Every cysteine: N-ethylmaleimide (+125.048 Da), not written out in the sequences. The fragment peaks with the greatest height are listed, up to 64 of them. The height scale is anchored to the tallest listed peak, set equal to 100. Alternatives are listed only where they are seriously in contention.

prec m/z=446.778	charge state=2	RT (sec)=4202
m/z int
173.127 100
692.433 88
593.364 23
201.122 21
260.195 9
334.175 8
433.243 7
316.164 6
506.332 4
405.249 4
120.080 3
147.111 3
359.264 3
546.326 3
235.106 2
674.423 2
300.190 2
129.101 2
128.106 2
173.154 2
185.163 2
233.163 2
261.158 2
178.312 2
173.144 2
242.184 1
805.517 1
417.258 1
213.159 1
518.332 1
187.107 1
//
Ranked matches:
1) SIVSFVLK - 99%
Modifications: none; Elemental formula: C43H73N9O11; Backbone bonds with an ion: 7 of 7; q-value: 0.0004; Source protein: Elongation factor 3 (FGENESH: predicted gene_12.28, A0A0K3CMT4); Location: 542-549
Fragment annotation: Imm-F at 120.080 | y1-18 at 129.101 | y1 at 147.111 | a2 at 173.127 | int. IV-28 at 185.163 | int. VS at 187.107 | b2 at 201.122 | int. IV at 213.159 | int. SF at 235.106 | y2-18 at 242.184 | y2 at 260.195 | b3 at 300.190 | int. VSF-18 at 316.164 | int. VSF at 334.175 | y3 at 359.264 | int. VSFV at 433.243 | y4 at 506.332 | y5 at 593.364 | y6-18 at 674.423 | y6 at 692.433 | y7 at 805.517

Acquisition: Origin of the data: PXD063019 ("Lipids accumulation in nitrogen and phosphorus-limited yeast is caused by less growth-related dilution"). Species listed for the study: Yarrowia lipolytica and Rhodotorula toruloides. The sample: strain: IFO0880; material: cells; method: label-free data-dependent acquisition, Orbitrap Fusion Lumos. The protein sample was treated with trypsin for digestion. Fragmentation technique: HCD.